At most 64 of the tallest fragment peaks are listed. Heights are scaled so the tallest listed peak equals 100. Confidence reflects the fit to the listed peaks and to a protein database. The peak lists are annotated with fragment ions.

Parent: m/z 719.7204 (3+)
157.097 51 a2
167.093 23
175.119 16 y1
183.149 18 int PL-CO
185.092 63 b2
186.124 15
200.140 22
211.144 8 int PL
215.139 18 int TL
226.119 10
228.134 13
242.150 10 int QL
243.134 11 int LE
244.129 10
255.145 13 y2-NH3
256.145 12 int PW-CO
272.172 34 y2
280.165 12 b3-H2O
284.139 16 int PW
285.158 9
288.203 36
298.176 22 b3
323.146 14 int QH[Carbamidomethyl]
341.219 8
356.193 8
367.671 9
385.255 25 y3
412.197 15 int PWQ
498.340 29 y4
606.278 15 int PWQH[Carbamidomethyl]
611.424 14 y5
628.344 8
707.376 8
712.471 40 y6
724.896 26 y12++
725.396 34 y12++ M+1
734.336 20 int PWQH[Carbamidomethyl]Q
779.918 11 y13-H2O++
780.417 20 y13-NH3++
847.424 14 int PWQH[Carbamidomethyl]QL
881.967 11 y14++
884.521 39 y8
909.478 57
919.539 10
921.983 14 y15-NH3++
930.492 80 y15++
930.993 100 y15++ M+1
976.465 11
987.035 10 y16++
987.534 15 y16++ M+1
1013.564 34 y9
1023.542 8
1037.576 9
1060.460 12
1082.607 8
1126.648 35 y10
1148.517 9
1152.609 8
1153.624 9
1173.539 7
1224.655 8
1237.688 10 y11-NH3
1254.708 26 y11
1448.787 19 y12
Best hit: SPLPWQH[Carbamidomethyl]QLEGDTLIIPR
How sure: 90%
Precursor error: +0.7 ppm
Cleavages seen: 14 of 17
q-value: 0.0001

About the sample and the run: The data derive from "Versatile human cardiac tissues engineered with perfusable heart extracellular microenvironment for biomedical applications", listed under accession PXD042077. Source species: Sus scrofa domesticus. Conditions of this sample: material: decellularized heart extracellular matrix hydrogel. Proteins were cut into peptides with trypsin. Acquisition details: instrument Q Exactive HF, fragmentation HCD.